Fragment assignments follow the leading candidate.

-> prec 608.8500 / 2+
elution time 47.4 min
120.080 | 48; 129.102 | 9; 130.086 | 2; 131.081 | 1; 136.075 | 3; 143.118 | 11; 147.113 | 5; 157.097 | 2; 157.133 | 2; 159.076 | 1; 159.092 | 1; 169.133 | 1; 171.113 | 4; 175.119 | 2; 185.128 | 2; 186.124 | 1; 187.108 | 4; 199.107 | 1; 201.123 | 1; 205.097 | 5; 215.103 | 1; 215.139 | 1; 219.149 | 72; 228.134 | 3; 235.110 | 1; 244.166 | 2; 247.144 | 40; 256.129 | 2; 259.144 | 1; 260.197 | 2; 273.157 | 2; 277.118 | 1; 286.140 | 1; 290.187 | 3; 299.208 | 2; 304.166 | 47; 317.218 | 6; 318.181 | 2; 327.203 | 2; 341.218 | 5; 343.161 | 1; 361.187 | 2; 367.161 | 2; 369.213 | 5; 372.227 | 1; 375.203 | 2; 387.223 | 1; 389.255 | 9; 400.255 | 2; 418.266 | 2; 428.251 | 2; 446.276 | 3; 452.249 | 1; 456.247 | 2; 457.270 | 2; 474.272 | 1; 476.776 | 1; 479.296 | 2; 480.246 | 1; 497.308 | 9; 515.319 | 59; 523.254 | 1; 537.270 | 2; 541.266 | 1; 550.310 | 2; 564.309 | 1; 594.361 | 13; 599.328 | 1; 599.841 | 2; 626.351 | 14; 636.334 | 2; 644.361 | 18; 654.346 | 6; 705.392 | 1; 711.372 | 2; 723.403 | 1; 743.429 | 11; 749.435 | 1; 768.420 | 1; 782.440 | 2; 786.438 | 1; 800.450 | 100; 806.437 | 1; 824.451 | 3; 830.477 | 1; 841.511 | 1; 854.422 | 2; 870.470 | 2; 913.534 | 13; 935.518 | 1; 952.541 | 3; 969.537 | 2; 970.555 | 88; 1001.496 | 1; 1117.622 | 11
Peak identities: 120.080 (imm(F)); 129.102 (y1-H2O); 130.086 (y1-NH3); 131.081 (internal TG-CO); 143.118 (internal GI-CO); 147.113 (y1); 157.097 (internal GV); 159.076 (internal TG); 171.113 (internal GI); 199.107 (internal PT); 205.097 (internal FG); 219.149 (a2); 228.134 (internal GIG); 247.144 (b2); 256.129 (internal PTG); 260.197 (y2); 286.140 (internal GVE); 299.208 (y3-H2O); 304.166 (b3); 317.218 (y3); 318.181 (internal FGI); 327.203 (internal GIGV); 369.213 (internal PTGL); 375.203 (internal FGIG); 400.255 (y4-H2O); 418.266 (y4); 446.276 (a5); 457.270 (y9++); 474.272 (b5); 476.776 (y10-H2O++); 497.308 (y5-H2O); 515.319 (y5); 550.310 (y11-H2O++); 599.841 (prec-H2O++); 626.351 (y6-H2O); 644.361 (y6); 743.429 (y7); 782.440 (y8-H2O); 800.450 (y8); 913.534 (y9); 952.541 (y10-H2O); 970.555 (y10); 1117.622 (y11)
Leading candidate: VFGIGVEPTGLK (confident)
Mods: none | Explained intensity: 85% | Cleavages seen: 11 of 11 | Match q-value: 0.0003 | Stretches of unproven order: none

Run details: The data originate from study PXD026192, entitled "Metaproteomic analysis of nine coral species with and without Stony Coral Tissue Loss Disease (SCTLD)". Proteins were cut into peptides with trypsin. Tandem mass spectra were obtained on Orbitrap Fusion Lumos.